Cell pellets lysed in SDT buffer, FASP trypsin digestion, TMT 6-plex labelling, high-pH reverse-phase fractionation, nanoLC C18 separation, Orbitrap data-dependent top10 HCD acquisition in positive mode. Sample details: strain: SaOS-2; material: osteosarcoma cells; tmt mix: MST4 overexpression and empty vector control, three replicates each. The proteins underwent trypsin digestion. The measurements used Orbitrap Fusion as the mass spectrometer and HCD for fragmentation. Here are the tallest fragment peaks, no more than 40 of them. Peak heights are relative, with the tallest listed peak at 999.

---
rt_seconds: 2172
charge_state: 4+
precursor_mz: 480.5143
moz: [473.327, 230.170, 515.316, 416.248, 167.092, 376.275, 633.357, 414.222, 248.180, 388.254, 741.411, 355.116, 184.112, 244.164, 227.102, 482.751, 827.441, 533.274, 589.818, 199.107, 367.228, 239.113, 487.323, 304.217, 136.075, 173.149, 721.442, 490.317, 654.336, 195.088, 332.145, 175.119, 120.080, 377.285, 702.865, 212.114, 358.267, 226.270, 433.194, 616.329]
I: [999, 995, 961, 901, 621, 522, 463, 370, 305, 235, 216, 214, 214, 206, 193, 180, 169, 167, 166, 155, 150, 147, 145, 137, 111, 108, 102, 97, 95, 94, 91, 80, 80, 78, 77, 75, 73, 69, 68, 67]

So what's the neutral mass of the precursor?
Applying (m/z − 1.00728) × 4 yields 1918.028 Da.

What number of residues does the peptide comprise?
The peptide has 11 residues.

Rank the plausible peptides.
[TMT6plex]-WVPEITHH[Carbamidomethyl]C[Carbamidomethyl]PK[TMT6plex] [0.90]

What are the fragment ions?
473.33 (y2); 230.17 (tag ion); 515.32 (b2); 416.25 (b1); 376.28 (y1); 633.36 (y3); 414.22 (y4^2); 388.25 (a1); 741.41 (b4); 355.12 (internal-H[Carbamidomethyl]C[Carbamidomethyl]); 227.10 (internal-PE); 482.75 (y5^2); 827.44 (y4); 533.27 (y6^2); 589.82 (y7^2); 199.11 (internal-PE-CO); 239.11 (internal-TH); 487.32 (a2); 654.34 (y8^2); 332.15 (internal-HH[Carbamidomethyl]); 702.87 (y9^2); 358.27 (y1-H2O); 433.19 (internal-THH[Carbamidomethyl]); 616.33 (y3-NH3)

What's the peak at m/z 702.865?
The peak at m/z 702.865 is the ion y9^2, which here means the last 9 residues (PEITHHCPK), charge 2+.